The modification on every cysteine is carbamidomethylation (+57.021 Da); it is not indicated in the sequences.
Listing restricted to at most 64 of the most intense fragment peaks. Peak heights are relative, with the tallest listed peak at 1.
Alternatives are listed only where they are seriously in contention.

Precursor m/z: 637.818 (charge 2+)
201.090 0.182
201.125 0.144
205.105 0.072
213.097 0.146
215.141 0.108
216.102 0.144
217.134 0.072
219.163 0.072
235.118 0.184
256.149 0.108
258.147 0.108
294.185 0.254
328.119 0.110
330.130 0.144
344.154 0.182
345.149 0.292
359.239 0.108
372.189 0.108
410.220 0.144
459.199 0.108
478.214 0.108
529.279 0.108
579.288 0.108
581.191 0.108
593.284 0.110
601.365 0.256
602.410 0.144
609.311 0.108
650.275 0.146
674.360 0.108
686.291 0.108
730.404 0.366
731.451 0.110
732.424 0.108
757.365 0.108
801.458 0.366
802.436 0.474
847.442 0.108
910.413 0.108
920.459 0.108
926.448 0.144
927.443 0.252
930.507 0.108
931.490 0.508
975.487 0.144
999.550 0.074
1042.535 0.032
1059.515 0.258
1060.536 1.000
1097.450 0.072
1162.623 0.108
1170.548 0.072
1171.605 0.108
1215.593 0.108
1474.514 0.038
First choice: SQEEAELEALR
Conf.: 99%
PTMs: none; Cleavages seen: 6 of 10; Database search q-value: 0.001; Protein: Methyl-CpG binding domain protein 3b (si:dkey-110c1.10, A0A8C7RL31); Position in protein: 1219-1229; Measured neutral mass: 1273.621 Da
Explained peaks:
201.090 0.182 = ?
201.125 0.144 = ?
205.105 0.072 = ?
213.097 0.146 = ?
215.141 0.108 = ?
216.102 0.144 = b_2
217.134 0.072 = ?
219.163 0.072 = ?
235.118 0.184 = ?
256.149 0.108 = ?
258.147 0.108 = ?
294.185 0.254 = ?
328.119 0.110 = b_3-NH3
330.130 0.144 = ?
344.154 0.182 = ?
345.149 0.292 = ?
359.239 0.108 = y_3
372.189 0.108 = ?
410.220 0.144 = ?
459.199 0.108 = ?
478.214 0.108 = ?
529.279 0.108 = ?
579.288 0.108 = ?
581.191 0.108 = ?
593.284 0.110 = ?
601.365 0.256 = y_5
602.410 0.144 = ?
609.311 0.108 = ?
650.275 0.146 = ?
674.360 0.108 = ?
686.291 0.108 = ?
730.404 0.366 = y_6
731.451 0.110 = ?
732.424 0.108 = ?
757.365 0.108 = ?
801.458 0.366 = y_7
802.436 0.474 = ?
847.442 0.108 = ?
910.413 0.108 = ?
920.459 0.108 = ?
926.448 0.144 = ?
927.443 0.252 = ?
930.507 0.108 = y_8
931.490 0.508 = ?
975.487 0.144 = ?
999.550 0.074 = ?
1042.535 0.032 = ?
1059.515 0.258 = y_9
1060.536 1.000 = ?
1097.450 0.072 = ?
1162.623 0.108 = ?
1170.548 0.072 = y_10-NH3
1171.605 0.108 = ?
1215.593 0.108 = ?
1474.514 0.038 = ?

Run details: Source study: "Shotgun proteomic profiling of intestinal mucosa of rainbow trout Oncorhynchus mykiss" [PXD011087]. The sample analysed here came from Oncorhynchus mykiss. Recorded for this sample: material: posterior intestinal mucosa; treatment: Yersinia ruckeri biotype 2 (A7959-11) bath exposure; time: 3 days post exposure; extract: FASP tryptic digest. The proteins underwent trypsin digestion. MS instrument: TripleTOF 5600.